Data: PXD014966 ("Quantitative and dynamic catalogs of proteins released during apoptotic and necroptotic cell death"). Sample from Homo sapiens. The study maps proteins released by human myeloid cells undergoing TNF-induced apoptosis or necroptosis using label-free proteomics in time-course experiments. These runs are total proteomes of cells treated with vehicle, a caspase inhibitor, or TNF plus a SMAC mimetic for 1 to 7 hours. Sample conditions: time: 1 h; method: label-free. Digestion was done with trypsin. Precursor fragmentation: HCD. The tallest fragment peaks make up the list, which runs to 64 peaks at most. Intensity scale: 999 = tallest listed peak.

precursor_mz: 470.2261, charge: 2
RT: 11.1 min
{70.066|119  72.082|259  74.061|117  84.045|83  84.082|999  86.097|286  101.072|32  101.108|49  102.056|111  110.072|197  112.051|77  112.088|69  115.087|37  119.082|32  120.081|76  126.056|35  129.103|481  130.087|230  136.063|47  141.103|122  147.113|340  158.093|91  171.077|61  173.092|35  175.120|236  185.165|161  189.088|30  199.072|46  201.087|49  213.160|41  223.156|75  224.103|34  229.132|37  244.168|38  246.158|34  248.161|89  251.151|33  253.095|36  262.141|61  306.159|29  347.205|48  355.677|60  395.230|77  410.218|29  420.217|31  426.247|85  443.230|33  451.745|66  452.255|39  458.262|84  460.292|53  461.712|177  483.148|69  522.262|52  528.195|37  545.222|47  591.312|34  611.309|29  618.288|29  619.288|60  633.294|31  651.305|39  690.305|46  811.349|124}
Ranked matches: {"KGDEDFTK": "99%"}
Mods: none; Elemental formula: C40H62N10O16; Calculated monoisotopic mass: 938.4345 Da; Error: +3.3 ppm; Matched intensity: 48%; Cleavages seen: 4 of 7; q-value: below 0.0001; Protein match: Protein FAM114A2 (FAM114A2, Q9NRY5); Residues: 304-311; Protein's organism: Homo sapiens; Measured neutral mass: 938.438 Da; Order not fixed by the main ion series: G2-D5
What each peak is: immonium T at 74.061, immonium E-H2O at 84.045, immonium K-NH3 at 84.082, a_1 at 101.108, immonium E at 102.056, immonium F at 120.081, y_1-H2O at 129.103, y_1-NH3 at 130.087, y_1 at 147.113, y_2 at 248.161, y_3 at 395.230, prec-NH3++ at 461.712, b_5-NH3 at 528.195, b_5 at 545.222, y_7 at 811.349